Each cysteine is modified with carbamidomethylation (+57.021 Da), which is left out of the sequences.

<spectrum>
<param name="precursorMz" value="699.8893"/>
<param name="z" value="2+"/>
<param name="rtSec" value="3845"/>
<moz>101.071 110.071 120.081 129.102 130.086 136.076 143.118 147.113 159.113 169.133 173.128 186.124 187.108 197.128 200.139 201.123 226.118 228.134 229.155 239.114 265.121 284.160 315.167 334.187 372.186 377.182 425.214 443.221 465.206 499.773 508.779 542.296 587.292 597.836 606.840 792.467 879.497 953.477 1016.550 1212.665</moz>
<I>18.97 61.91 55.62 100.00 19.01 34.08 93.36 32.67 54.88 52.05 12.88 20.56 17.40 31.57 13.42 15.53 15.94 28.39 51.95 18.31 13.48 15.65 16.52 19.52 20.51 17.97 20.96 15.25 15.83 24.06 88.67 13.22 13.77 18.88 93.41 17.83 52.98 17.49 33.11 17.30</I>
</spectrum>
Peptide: SVPVHSFASLNIK [confident]
Mass error: -1.9 ppm
Explained intensity: 69%
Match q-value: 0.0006
Protein match: Peripherin (PRPH, P41219)
Protein positions: 408-420
Taxon: Homo sapiens
Precursor neutral mass: 1397.764 Da
Order not fixed by the main ion series: S1-V2, F7-I12
Identified fragments:
- immonium H, 110.071
- immonium F, 120.081
- y_1-H2O, 129.102
- y_1-NH3, 130.086
- y_1, 147.113
- a_2, 159.113
- internal VP-CO, 169.133
- internal SL-CO, 173.128
- b_2, 187.108
- internal VP, 197.128
- internal LN-CO, 200.139
- internal SL, 201.123
- internal LN, 228.134
- b_3, 284.160
- internal SLN, 315.167
- internal PVH, 334.187
- y_9-H2O++, 499.773
- y_9++, 508.779
- y_11-H2O++, 597.836
- y_11++, 606.840
- y_7, 792.467
- y_8, 879.497
- y_9, 1016.550
- y_11, 1212.665

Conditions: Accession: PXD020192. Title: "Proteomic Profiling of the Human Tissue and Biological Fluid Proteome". Sample origin: Homo sapiens. Sample details: material: medulla oblongata; clinical group: normal. The peptides result from digestion with trypsin. Instrument: Q Exactive HF, HCD.